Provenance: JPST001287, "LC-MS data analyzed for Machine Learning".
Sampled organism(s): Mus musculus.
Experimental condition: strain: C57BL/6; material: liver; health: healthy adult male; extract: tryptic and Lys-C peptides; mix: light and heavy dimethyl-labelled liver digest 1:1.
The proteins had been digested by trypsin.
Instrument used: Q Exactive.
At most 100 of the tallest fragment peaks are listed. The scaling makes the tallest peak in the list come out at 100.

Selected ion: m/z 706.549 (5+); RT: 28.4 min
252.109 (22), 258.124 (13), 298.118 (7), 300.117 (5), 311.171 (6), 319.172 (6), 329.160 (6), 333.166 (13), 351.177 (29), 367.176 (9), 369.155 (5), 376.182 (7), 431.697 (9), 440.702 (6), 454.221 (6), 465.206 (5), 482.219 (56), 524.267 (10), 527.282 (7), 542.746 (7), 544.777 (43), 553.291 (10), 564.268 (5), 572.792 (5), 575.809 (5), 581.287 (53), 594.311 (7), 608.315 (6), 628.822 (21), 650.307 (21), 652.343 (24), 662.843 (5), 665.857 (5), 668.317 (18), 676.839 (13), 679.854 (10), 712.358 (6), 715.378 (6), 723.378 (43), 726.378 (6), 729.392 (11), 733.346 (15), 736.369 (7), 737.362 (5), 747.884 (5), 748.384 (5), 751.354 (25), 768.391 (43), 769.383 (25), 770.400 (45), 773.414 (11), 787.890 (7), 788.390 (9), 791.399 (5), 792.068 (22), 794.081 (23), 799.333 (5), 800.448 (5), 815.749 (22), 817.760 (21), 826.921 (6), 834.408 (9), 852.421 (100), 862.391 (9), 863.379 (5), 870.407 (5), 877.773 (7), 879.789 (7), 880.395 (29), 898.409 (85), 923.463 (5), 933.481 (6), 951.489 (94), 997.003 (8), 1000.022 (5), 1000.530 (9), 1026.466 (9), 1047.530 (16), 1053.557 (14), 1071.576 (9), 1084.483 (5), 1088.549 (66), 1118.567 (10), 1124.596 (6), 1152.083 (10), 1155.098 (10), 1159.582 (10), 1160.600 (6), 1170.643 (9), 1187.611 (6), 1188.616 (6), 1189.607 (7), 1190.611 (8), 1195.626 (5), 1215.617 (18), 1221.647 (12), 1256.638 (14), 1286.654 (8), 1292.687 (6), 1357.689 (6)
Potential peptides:
#1 HNVMVSTEWAAPNVFK(me2)DGFNPAHVEAGLYGSR (0.85)
Molecular formula: C159H234N44O46S; Monoisotopic mass: 3527.7045 Da; Intensity explained: 66%
Peak identities: 252.11 b2 | 258.12 internal WA | 311.17 internal PNV | 319.17 y3 | 329.16 internal WAA | 333.17 b3-H2O | 351.18 b3 | 376.18 b7-H2O++ | 440.70 b8-H2O++ | 454.22 a4 | 465.21 y4-NH3 | 482.22 b4 | 542.75 b9++ | 544.78 y10++ | 553.29 a5 | 581.29 b5 | 628.82 y12++ | 650.31 b6-H2O | 652.34 y6 | 668.32 b6 | 676.84 y13-H2O++ | 723.38 y7 | 729.39 internal PNVFK(me2)D | 751.35 b7-H2O | 768.39 y21+++ | 787.89 y15++ | 788.39 y15++ M+1 | 792.07 y22+++ | 815.75 y23+++ | 834.41 y8-H2O | 852.42 y8 | 877.77 y24+++ | 880.40 b8-H2O | 898.41 b8 | 923.46 y17++ | 933.48 y9-H2O | 951.49 y9 | 997.00 y18++ | 1084.48 b9 | 1088.55 y10 | 1152.08 y21++ | 1159.58 y11 | 1256.64 y12